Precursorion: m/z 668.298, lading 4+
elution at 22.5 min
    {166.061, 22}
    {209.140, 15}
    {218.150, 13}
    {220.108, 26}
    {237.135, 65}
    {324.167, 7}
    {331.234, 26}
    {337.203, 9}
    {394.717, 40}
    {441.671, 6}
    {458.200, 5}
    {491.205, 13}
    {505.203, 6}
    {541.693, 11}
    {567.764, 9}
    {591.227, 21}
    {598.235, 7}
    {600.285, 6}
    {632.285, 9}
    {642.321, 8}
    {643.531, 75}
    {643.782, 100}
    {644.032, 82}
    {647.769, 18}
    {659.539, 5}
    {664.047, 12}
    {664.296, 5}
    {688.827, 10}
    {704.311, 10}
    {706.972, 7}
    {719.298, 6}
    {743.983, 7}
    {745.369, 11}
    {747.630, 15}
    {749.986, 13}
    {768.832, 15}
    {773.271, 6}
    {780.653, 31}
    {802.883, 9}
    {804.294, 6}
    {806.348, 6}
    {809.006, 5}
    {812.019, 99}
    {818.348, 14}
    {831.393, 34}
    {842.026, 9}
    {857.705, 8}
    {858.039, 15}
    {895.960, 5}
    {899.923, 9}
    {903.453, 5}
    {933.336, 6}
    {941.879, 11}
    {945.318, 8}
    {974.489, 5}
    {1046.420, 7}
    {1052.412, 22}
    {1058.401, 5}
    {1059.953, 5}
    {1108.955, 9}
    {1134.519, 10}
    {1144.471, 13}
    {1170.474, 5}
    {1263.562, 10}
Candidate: VHK[Carboxymethyl]EC[Carbamidomethyl]C[Carbamidomethyl]HGDLLEC[Carbamidomethyl]ADDRADLAK [75%]
Neutral mass: 2669.163 Da
Fragment ions: 643.78 is y21(4+) iso1; 812.02 is y20(3+); 644.03 is y21(4+) iso2; 643.53 is y21(4+); 237.14 is b2; 394.72 is y7(2+); 831.39 is y15(2+); 780.65 is b19(3+); 331.23 is y3; 591.23 is b9(2+); 647.77 is b10(2+); 768.83 is b12(2+); 209.14 is a2; 858.04 is y21(3+) iso1; 818.35 is b20(3+); 218.15 is y2; 749.99 is y19(3+); 664.05 is prec-NH3(4+); 941.88 is b15(2+); 745.37 is y13(2+); 1263.56 is y11; 688.83 is y12(2+); 1134.52 is y10; 704.31 is b11(2+); 842.03 is b21(3+); 802.88 is y14(2+); 899.92 is y16(2+); 632.29 is y11(2+); 337.20 is y6(2+); 567.76 is y10(2+); 857.71 is y21(3+); 324.17 is HK[Carboxymethyl] internal; 706.97 is y18(3+); 505.20 is b7(2+); 600.29 is y16(3+); 974.49 is y9; 1170.47 is b19(2+); 903.45 is y8; 664.30 is prec-NH3(4+) iso1; 1059.95 is y18(2+); 458.20 is ADDR internal

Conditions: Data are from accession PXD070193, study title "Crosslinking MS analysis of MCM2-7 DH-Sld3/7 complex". The specimen is from Saccharomyces cerevisiae. Crosslinking mass spectrometry was used to check the 3D organisation of the phosphorylated MCM2-7 double hexamer bound to Sld3-Sld7, especially the flexible Sld3/7 regions, in support of cryo-EM models. A single BS3-crosslinked preparation was digested and fractionated by size exclusion chromatography, and each fraction was analysed by LC-MS/MS, with some fractions injected twice. Sample details: run type: fraction series; material: purified MCM2-7 double hexamer-Sld3/Sld7 protein complex; treatment: BS3 crosslinking; dose: 5 mM BS3; extract: tryptic peptides, size exclusion enriched crosslinked peptides; fraction: SEC fraction 9. For digestion, trypsin was used. Acquisition was done on Orbitrap Fusion Lumos.